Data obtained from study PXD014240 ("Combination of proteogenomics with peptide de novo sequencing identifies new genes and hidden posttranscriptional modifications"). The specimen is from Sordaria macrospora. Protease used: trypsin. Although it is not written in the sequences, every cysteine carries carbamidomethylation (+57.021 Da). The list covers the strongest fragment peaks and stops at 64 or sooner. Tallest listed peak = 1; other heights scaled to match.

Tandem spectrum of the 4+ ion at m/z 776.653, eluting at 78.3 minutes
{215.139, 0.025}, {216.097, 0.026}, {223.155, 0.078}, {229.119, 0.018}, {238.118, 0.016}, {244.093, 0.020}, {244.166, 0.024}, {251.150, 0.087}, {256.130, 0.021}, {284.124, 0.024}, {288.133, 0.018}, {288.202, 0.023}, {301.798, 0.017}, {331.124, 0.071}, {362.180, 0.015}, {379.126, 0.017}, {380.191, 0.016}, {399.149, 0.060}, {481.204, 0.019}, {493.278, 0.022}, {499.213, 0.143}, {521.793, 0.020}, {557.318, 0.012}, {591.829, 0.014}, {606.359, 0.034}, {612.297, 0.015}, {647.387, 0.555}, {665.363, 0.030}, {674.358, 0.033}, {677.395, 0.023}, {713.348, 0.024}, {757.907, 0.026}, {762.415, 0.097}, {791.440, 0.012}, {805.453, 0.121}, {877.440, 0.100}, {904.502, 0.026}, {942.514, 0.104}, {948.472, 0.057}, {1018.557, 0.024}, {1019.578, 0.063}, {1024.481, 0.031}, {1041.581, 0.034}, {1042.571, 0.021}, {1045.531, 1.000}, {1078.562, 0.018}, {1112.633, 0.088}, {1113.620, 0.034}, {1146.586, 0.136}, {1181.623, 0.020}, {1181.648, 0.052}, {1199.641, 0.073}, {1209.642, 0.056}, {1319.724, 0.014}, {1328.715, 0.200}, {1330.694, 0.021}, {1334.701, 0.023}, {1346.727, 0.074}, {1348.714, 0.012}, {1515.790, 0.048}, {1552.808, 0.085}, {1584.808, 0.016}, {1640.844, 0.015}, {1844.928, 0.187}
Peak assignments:
ion	m/z
y2	288.202
y5	647.387
y6	762.415
y7	877.440
y8	948.472
y9	1045.531
y10	1146.586
b2	251.150
b3	380.191
b4	493.278
b5	606.359
b6	677.395
b7	805.453
b8	942.514
b9	1041.581
b10	1112.633
b11	1199.641
b12	1346.727
b14^2	757.907
b18	1844.928
b21^2	1078.562
b3-H2O	362.180
b11-H2O	1181.648
b12-H2O	1328.715
b15-NH3	1584.808
b16-H2O	1640.844
a2	223.155
LT internal	215.139
ASG internal	216.097
DL internal	229.119
PAS-H2O internal	238.118
GAD internal	244.093
PAS internal	256.130
PAD internal	284.124
SGAD internal	331.124
PADD internal	399.149
PASGAD internal	499.213
Plausible peptides:
1. HIELLAQHVASFPASGADLTPADDPYVLR: 0.99
Matched intensity: 83%
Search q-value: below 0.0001
Source protein: PH domain-containing protein (SMACR_06313, A0A8S9A2Y7)
Position in protein: 164-192
Neutral mass: 3102.583 Da
Stretches of unproven order: H1-I2, P13-A14, S15-D18, P25-V27, L28-R29